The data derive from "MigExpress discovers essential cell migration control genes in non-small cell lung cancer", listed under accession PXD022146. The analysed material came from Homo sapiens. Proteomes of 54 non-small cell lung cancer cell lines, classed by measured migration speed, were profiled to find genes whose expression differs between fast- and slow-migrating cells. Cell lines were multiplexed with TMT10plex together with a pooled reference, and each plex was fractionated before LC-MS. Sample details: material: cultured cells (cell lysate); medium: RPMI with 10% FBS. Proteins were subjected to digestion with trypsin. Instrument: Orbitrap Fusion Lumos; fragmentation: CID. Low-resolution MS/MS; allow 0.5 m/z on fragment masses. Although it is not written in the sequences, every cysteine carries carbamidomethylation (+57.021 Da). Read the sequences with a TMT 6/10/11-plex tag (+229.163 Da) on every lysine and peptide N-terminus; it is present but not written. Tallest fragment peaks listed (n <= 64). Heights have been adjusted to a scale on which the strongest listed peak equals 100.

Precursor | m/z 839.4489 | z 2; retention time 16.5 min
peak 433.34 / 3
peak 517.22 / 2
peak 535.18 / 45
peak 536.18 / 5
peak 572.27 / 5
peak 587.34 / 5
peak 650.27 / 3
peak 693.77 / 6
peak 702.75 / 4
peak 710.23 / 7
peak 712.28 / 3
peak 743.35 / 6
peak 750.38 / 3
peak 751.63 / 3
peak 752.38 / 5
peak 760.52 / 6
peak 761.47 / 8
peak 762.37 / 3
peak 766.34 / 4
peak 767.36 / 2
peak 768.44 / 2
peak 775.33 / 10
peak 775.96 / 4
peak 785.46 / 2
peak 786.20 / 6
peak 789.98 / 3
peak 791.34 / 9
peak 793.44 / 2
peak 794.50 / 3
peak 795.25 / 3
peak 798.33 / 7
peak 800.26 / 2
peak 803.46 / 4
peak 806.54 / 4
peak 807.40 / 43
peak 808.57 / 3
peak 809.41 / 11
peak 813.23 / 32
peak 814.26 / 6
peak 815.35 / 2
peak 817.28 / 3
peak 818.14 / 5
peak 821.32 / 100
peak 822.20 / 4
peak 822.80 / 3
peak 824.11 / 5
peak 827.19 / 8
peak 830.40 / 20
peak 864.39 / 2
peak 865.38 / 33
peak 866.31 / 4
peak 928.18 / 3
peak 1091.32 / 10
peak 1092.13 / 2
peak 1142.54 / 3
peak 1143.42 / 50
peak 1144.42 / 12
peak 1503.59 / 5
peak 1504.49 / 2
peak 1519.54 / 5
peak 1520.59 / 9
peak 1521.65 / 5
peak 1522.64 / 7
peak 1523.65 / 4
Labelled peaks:
- 1143.42: b5
- 535.18: y5
- 865.38: b3
- 813.23: y7
- 830.40: p-H2O++
- 1144.42: b5 isotope
- 1091.32: y9
- 814.26: y7 isotope
- 1503.59: b9
- 536.18: y5 isotope
- 587.34: b1
- 866.31: b3 isotope
- 928.18: y8
- 750.38: b2
- 795.25: y7-H2O
- 650.27: y6
- 517.22: y5-H2O
- 1504.49: b9 isotope
- 1092.13: y9 isotope
Candidates, best first:
1. KYDYDSSSVR, probability 99%
Modified residues: only the fixed ones
Precursor mass error: +3.4 ppm
Backbone bonds with an ion: 6 of 9
Source protein: Protein Niban 2 (NIBAN2, Q96TA1)
Position in protein: 479-488
Neutral mass: 1676.883 Da
Residues whose order the peaks leave open: S6-V9